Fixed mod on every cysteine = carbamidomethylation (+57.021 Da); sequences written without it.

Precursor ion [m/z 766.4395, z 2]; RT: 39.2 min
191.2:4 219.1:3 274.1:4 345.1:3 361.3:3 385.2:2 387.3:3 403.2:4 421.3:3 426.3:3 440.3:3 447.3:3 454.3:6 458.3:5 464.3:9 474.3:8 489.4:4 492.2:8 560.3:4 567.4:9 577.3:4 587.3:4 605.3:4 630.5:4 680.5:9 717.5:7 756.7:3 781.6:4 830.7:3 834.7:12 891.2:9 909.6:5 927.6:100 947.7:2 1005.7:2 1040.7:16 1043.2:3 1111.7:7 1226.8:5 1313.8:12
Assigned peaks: 361.3 -> y3, 630.5 -> y6, 717.5 -> y7, 830.7 -> y8, 927.6 -> y9, 1040.7 -> y10, 1111.7 -> y11, 1226.8 -> y12, 1313.8 -> y13, 219.1 -> b2, 421.3 -> b4, 492.2 -> b5, 605.3 -> b6, 909.6 -> y9-H2O, 403.2 -> b4-H2O, 587.3 -> b6-H2O, 191.2 -> a2, 577.3 -> a6, 464.3 -> y9(2+) or a5, 474.3 -> y4 or b5-H2O
Call: AFSDALPLSGVILTK (very strong, 99%)
Molecular formula: C71H118N16O21
Monoisotopic mass: 1530.8657 Da
Matched intensity: 69%
Bond coverage: 9 of 14
Observed mass: 1530.864 Da

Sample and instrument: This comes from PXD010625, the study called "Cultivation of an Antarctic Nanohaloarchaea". Recorded for this sample: run type: fraction series; organism: Candidatus Nanohaloarchaeum antarcticus with Halorubrum lacusprofundi (enrichment co-culture); material: cells (whole cell protein extract); extract: SDS-PAGE gel slice, in-gel trypsin digest; fraction: gel slice below 52 kDa. The protease here was trypsin. MS used: Orbitrap Fusion Lumos. Fragment tolerance: 0.5 m/z.